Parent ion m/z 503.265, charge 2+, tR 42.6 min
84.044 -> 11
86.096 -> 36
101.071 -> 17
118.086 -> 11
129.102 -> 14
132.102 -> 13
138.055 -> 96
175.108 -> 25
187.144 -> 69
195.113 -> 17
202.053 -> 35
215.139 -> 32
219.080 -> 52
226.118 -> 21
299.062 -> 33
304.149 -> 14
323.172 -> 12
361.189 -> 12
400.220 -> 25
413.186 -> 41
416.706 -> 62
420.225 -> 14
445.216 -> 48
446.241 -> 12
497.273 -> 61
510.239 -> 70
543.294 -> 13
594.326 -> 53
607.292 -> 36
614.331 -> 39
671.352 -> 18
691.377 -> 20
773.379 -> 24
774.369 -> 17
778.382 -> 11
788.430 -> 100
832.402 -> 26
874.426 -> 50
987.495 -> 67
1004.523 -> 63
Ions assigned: {"imm Q-NH3": 84.044, "imm L/I": 86.096, "imm Q": 101.071, "y1+": 132.102, "a2+": 187.144, "b2+": 215.139, "b7+": 773.379, "y7-NH3+": 774.369, "b8+": 874.426}
First choice: TLSTQQNTL (confidence 90%)
Modified residues: none
Elemental formula: C41H72N12O17
Calculated mass: 1004.5138 Da
Cleavages seen: 3 of 8
Residues the ladder does not order: T1-L2, S3-N7
Probable co-eluting peptide: AM(ox)PPPPPQGV (2+), giving y1+ 118.086, y2+ 175.108, b2+ 219.080, y4+ 400.220, b4+ 413.186, y5+ 497.273, b5+ 510.239, y6+ 594.326, b6+ 607.292, y7+ 691.377, y8+ 788.430, b8+ 832.402

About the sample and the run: The biological material was derived from Homo sapiens. Keep in mind that nobody digested this sample with a protease before measuring it. The experiment used Orbitrap Fusion as its mass spectrometer.